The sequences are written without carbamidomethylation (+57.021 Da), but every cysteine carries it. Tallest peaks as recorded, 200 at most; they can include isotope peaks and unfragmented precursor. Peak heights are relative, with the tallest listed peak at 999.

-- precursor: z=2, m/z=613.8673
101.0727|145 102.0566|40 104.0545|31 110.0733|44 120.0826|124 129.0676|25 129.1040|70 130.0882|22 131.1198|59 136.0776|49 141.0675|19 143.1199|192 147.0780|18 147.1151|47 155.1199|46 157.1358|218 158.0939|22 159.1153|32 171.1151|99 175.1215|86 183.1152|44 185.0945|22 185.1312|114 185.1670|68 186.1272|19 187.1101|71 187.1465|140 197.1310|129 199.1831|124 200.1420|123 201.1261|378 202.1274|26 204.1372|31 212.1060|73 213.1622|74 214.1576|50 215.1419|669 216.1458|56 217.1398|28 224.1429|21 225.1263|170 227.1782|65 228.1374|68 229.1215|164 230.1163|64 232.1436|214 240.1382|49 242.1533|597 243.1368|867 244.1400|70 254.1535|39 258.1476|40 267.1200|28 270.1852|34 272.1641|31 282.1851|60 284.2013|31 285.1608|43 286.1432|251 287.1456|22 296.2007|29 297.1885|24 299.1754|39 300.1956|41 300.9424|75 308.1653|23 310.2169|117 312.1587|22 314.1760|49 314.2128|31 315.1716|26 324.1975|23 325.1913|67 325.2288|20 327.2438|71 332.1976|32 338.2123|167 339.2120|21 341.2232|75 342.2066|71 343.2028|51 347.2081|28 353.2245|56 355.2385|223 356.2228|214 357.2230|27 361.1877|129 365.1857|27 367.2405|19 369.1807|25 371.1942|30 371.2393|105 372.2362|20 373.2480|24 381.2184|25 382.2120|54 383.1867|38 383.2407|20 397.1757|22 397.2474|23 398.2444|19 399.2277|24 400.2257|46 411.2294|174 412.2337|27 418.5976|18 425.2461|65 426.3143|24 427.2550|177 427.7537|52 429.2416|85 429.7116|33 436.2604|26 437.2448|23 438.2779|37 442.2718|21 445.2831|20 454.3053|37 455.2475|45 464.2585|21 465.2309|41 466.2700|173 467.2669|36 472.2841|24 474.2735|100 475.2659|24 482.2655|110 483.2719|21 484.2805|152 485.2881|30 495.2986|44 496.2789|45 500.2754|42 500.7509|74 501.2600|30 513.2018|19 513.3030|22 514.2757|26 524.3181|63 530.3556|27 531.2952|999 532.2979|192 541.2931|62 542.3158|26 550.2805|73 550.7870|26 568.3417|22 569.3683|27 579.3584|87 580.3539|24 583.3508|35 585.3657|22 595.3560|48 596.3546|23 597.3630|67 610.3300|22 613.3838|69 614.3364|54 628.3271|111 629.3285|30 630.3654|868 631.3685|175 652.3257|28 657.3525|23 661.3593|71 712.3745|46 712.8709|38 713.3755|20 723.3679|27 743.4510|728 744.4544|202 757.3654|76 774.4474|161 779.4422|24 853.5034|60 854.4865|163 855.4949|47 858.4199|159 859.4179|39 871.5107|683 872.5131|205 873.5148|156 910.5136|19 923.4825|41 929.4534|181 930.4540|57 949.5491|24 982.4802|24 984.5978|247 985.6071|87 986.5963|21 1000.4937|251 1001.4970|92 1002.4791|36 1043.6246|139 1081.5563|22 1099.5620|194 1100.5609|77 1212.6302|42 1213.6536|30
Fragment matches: 175.1215 -> y1; 232.1436 -> y2; 361.1877 -> y3; 474.2735 -> y4; 531.2952 -> y5; 630.3654 -> y6; 743.4510 -> y7; 871.5107 -> y8; 436.2604 -> y8 2+; 984.5978 -> y9; 243.1368 -> b2; 356.2228 -> b3; 484.2805 -> b4; 597.3630 -> b5; 158.0939 -> y1-NH3; 853.5034 -> y8-H2O; 854.4865 -> y8-NH3; 427.2550 -> y8-H2O 2+; 225.1263 -> b2-H2O; 338.2123 -> b3-H2O; 466.2700 -> b4-H2O; 579.3584 -> b5-H2O; 102.0566 -> a1; 215.1419 -> a2; 143.1199 -> int GL-CO; 171.1151 -> int GL; 185.1670 -> int LV-CO; 199.1831 -> int LI-CO; 213.1622 -> int LV; 214.1576 -> int IQ-CO; 227.1782 -> int LI; 242.1533 -> int IQ; 270.1852 -> int LVG; 341.2232 -> int QLV; 355.2385 -> int LIQ; 398.2444 -> int QLVG; 399.2277 -> int VGLE; 454.3053 -> int IQLV; 101.0727 -> Q immonium; 216.1458 -> a2 isotope; 244.1400 -> b2 isotope; 339.2120 -> b3-H2O isotope; 357.2230 -> b3 isotope; 427.7537 -> y8-H2O 2+ isotope; 485.2881 -> b4 isotope; 532.2979 -> y5 isotope; 631.3685 -> y6 isotope; 744.4544 -> y7 isotope; 855.4949 -> y8-NH3 isotope; 872.5131 -> y8 isotope; 873.5148 -> y8 2nd isotope; 985.6071 -> y9 isotope
ID: ELIQLVGLEGR, probability 0.99
Elemental formula: C54H95N15O17
Monoisotopic mass: 1225.7030 Da
Explained intensity: 56%
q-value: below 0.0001
Protein match: Methionine ABC transporter ATP-binding protein (CKN69_05625, A0A2R8A2X3)
Protein positions: 123-133
Protein's organism: Carnobacterium divergens
Neutral mass: 1225.720 Da

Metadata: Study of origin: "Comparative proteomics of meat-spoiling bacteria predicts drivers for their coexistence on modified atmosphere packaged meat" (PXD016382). Sample conditions: material: bacterial cells; medium: meat simulation medium; time: exponential growth phase. Enzymatic digestion was performed using trypsin. The instrument in this experiment was Q Exactive HF-X; ions were fragmented by HCD.